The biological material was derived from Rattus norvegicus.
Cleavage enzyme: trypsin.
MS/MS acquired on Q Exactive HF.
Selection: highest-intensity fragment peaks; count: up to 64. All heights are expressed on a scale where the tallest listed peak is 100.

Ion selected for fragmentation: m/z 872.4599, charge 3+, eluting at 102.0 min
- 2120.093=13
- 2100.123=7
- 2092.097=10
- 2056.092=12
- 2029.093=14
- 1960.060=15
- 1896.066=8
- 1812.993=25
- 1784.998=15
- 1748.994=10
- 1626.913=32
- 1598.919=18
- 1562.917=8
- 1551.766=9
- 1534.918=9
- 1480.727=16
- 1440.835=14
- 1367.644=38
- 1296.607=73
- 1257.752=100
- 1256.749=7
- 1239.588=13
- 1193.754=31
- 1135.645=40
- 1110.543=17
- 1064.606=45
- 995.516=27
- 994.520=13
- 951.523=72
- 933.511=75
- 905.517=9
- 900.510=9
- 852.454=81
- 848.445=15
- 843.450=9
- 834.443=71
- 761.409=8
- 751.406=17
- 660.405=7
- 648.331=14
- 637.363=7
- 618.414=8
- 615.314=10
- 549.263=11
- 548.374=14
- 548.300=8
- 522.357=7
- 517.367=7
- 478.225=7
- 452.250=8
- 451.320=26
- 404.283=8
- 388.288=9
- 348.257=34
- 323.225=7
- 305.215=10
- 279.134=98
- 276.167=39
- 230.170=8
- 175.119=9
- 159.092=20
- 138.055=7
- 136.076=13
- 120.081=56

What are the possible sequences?
#1 (+304.21)-AFNGGTVLAIAGEDFSIVASDTR (secure)

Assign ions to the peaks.
120.081 F immonium, 175.119 y1, 276.167 y2, 305.215 tag ion, 348.257 a1, 478.225 y4, 549.263 y5, 637.363 b3, 648.331 y6, 751.406 b5, 761.409 y7, 834.443 b6-18, 848.445 y8, 852.454 b6, 933.511 b7-18, 951.523 b7, 995.516 y9, 1064.606 b8, 1110.543 y10, 1135.645 b9, 1239.588 y11, 1296.607 y12, 1367.644 y13, 1480.727 y14, 1551.766 y15

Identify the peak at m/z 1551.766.
m/z 1551.766 is y15: the last 15 residues (AIAGEDFSIVASDTR), charge 1+.